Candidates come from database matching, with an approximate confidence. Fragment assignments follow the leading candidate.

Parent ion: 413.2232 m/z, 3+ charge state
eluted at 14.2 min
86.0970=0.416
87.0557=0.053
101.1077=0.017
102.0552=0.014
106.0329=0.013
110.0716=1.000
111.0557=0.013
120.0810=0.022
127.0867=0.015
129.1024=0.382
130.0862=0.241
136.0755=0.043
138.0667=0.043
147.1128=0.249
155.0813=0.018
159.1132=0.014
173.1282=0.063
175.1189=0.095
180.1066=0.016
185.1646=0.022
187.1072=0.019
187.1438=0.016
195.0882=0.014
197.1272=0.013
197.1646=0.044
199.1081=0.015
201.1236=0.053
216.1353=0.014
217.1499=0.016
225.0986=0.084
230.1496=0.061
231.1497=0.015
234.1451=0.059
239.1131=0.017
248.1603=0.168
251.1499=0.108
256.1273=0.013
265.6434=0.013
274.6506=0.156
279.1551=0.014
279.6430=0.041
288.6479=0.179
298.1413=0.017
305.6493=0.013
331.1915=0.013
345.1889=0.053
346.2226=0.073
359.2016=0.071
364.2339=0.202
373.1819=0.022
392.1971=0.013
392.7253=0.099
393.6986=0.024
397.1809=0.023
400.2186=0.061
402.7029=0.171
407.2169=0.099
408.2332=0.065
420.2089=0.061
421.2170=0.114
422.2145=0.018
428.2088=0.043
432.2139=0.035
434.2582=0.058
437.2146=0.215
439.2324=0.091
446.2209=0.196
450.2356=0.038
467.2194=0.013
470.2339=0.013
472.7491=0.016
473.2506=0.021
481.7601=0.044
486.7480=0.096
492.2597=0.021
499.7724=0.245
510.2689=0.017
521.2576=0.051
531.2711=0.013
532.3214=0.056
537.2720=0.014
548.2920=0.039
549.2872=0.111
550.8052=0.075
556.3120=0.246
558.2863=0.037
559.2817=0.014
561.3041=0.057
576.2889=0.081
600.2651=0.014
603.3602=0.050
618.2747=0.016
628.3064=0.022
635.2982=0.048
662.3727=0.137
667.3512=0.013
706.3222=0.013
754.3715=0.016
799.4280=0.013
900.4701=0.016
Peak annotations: y1 147.1128 | y2 248.1603 | y4 434.2582 | y5 549.2872 | y6 662.3727 | y7 799.4280 | y7++ 400.2186 | y8 900.4701 | y10++ 550.8052 | b2 225.0986 | b4 439.2324 | b5 576.2889 | b5++ 288.6479 | b6++ 345.1889 | b7++ 402.7029 | b8++ 446.2209 | y1-H2O 129.1024 | y1-NH3 130.0862 | y2-H2O 230.1496 | y5-H2O 531.2711 | b4-H2O 421.2170 | b5-H2O++ 279.6430 | b7-H2O++ 393.6986 | b8-H2O++ 437.2146 | b9-H2O++ 486.7480 | b10-H2O++ 537.2720 | a5 548.2920 | p-H2O+++ 407.2169 | int. SV-CO 159.1132 | int. SL-CO 173.1282 | int. SV 187.1072 | int. SL 201.1236 | int. TH 239.1131 | int. HL 251.1499 | Imm-L/I 86.0970 | Imm-K 101.1077 | Imm-H 110.0716
Best hit: HSLTHLDSVTK - 0.99
Error: +1.2 ppm
Bonds covered: 10 of 10
Source protein: Lys-63-specific deubiquitinase BRCC36 (BRCC3, P46736)
Location: 251-261
Species: Homo sapiens
Observed mass: 1236.648 Da

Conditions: Organism: Homo sapiens. Conditions of this sample: run type: fraction series; strain: Hep3B; material: cells; health: hepatocellular carcinoma; method: Q Exactive, data-dependent LC-MS/MS; fraction: fraction 3. Fragmentation was done with HCD.